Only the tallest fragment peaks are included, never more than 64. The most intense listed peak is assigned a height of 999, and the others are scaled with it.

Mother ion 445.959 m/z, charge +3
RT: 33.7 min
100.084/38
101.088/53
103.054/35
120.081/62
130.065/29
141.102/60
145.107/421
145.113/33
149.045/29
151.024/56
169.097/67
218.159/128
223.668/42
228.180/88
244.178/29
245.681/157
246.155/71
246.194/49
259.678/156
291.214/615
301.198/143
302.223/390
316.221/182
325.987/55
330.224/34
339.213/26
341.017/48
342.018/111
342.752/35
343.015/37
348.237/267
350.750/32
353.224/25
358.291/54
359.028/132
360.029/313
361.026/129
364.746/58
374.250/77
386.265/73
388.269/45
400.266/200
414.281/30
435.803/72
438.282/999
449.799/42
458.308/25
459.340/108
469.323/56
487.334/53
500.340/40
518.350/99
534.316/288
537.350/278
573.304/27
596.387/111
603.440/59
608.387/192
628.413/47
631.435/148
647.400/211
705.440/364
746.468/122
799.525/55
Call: (itraq4)-TK(itraq4)IPAVFK(itraq4)
Confidence: highly likely
Other possibilities: none
PTMs: an iTRAQ 4-plex tag on the N-terminus, an iTRAQ 4-plex tag on K2 and an iTRAQ 4-plex tag on K8; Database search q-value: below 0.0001; Species: Bos taurus; Observed mass: 1334.855 Da
Peak identities: imm. F = 120.08, int. PA-CO = 141.10, intact tag = 145.11, int. PA = 169.10, a1+ = 218.16, b1+ = 246.16, b2++ = 259.68, y1+ = 291.21, b3++ = 316.22, y5++ = 353.22, b4++ = 364.75, b5++ = 400.27, y2+ = 438.28, b6++ = 449.80, b2-H2O+ = 500.34, b2+ = 518.35, y3+ = 537.35, a3+ = 603.44, y4+ = 608.39, b3+ = 631.44, y5+ = 705.44, b5+ = 799.53

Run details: The material is from Homo sapiens. Peptides were produced with trypsin as the protease. Instrument used: LTQ Orbitrap. Fragmentation used: HCD.